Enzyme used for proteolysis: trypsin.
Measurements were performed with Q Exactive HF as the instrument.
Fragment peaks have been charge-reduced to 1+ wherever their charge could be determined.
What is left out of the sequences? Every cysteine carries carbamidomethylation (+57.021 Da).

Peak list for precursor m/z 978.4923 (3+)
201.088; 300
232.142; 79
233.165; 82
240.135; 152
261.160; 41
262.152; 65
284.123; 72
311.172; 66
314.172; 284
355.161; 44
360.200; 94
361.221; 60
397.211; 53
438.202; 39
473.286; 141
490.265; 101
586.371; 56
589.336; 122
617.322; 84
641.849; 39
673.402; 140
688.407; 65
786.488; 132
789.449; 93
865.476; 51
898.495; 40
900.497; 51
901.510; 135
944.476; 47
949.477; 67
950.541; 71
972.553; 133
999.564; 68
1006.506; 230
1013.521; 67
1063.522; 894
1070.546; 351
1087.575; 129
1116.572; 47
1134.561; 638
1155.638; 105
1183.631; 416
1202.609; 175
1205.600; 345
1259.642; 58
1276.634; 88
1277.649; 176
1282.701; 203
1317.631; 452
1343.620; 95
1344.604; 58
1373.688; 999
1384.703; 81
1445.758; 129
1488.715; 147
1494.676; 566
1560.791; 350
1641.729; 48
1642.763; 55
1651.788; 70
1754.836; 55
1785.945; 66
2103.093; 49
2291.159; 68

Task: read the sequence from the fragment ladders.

The precursor sits at m/z 978.4923 with charge 3+, so the neutral mass is 2932.455 Da.

y series (read from the C-terminus; start 19.018, water plus a proton):
y2 262.152: +243.134 = a gap, perhaps D + K, or R + S
y3 361.221: +99.069 = V
y4 490.265: +129.044 = E
y5 589.336: +99.071 = V
y6 688.407: +99.071 = V
y7 789.449: +101.042 = T
y8 949.477: +160.028 = C(+57.02)
y9 1006.506: +57.029 = G
y10 1063.522: +57.016 = G
y11 1134.561: +71.039 = A
y12 1205.600: +71.039 = A
y13 1276.634: +71.034 = A
y14 1373.688: +97.054 = P
y15 1488.715: +115.027 = D
y16 1651.788: +163.073 = Y
From: last y ion; to: whole peptide (MH+); difference: 1281.67 = residues not identified by this step

In the b series, reading runs from the N-terminus and begins at a proton (1.007):
b ion 617.322: +616.315 = residues not identified by this step
b ion 898.495: +281.173 = residues not identified by this step
b ion 1013.521: +115.026 = D
b ion 1070.546: +57.025 = G
b ion 1183.631: +113.085 = L/I
b ion 1282.701: +99.070 = V
b ion 1445.758: +163.057 = Y
b ion 1560.791: +115.033 = D

Result: [gap 616.315][gap 281.173]DGLVYDPAAAGGCTVVEV[gap 243.134], incomplete where a mass is shown. Read L as L or I.

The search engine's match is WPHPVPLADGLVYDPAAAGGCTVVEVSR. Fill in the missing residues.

WPHPV weighs 616.312, for the gap of 616.315.
PLA weighs 281.174, for the gap of 281.173.
SR weighs 243.133, for the gap of 243.134.
Peptide mass: 2932.454 Da (calculated).

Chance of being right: 99%
Peaks accounted for: 262.152: y2, 361.221: y3, 490.265: y4, 589.336: y5, 688.407: y6, 789.449: y7, 949.477: y8, 1006.506: y9, 1063.522: y10, 1134.561: y11, 1205.600: y12, 1276.634: y13, 1373.688: y14, 1488.715: y15, 1651.788: y16, 617.322: b5, 898.495: b8, 1013.521: b9, 1070.546: b10, 1183.631: b11, 1282.701: b12, 641.849: b12²⁺, 1445.758: b13, 1560.791: b14, 1155.638: a11, 240.135: int(PAA), 284.123: int(DPA), 311.172: int(PAAA), 355.161: int(DPAA), 397.211: int(PLAD)